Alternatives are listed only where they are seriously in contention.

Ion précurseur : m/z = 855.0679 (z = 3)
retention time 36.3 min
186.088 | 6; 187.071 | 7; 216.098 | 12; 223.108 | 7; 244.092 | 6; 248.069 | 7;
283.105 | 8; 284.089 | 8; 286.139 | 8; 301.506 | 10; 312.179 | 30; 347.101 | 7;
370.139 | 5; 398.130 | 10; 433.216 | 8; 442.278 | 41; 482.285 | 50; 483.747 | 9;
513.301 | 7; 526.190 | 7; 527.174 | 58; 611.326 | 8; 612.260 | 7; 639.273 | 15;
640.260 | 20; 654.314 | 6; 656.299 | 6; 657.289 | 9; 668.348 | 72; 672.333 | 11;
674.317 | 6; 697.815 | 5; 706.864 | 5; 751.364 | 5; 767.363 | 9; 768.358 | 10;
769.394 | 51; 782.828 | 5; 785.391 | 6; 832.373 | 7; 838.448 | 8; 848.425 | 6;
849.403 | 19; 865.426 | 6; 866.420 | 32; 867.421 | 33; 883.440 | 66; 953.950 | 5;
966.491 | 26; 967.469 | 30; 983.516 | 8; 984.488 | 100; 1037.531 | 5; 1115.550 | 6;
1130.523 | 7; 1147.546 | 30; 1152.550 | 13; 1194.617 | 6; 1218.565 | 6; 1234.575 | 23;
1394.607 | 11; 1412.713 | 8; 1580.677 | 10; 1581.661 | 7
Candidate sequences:
* QGDNELKVVADC(+57.02)SYTNTGEGLHR, probability 99%
Modifications: carbamidomethylation on C12
Chemical formula: C105H167N33O40S
Mass error: +1.9 ppm
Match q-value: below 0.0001
Observed mass: 2562.182 Da
Stretches of unproven order: Q1-G2, D3-L6, A10-D11, G20-L21, H22-R23
Interpreted peaks: y(2) (312.18) | y(4) (482.29) | y(5) (611.33) | y(6) (668.35) | y(7) (769.39) | y(8) (883.44) | y(9) (984.49) | y(10) (1147.55) | y(11) (1234.58) | y(12) (1394.61) | y(12)++ (697.82) | y(14) (1580.68) | y(17)++ (953.95) | b(2) (186.09) | b(6) (657.29) | b(7) (785.39) | b(9) (983.52) | y(8)-H2O (865.43) | y(8)-H2O++ (433.22) | y(9)-NH3 (967.47) | y(10)-NH3 (1130.52) | b(3)-H2O (283.11) | b(3)-NH3 (284.09) | b(4)-NH3 (398.13) | b(5)-H2O (526.19) | b(5)-NH3 (527.17) | b(6)-H2O (639.27) | b(6)-NH3 (640.26) | b(7)-H2O (767.36) | b(7)-NH3 (768.36) | b(8)-H2O (866.42) | b(8)-NH3 (867.42) | b(9)-NH3 (966.49) | b(9)-NH3++ (483.75) | b(10)-NH3 (1037.53) | b(11)-NH3 (1152.55) | b(12)-H2O++ (656.30) | b(15)-NH3++ (832.37) | prec-NH3+++ (849.40) | internal-AD (187.07) | internal-TN (216.10) | internal-NE (244.09) | internal-C(+57.02)S (248.07) | internal-VAD (286.14) | internal-ADC(+57.02) (347.10)

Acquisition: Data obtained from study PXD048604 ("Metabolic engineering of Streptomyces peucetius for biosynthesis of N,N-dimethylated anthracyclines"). The material is from Streptomyces peucetius subsp. caesius. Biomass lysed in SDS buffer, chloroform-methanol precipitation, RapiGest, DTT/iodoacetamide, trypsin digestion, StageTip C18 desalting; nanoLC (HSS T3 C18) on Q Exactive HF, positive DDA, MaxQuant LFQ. The peptides come from proteins digested with trypsin. Acquisition details: instrument Q Exactive HF, fragmentation HCD.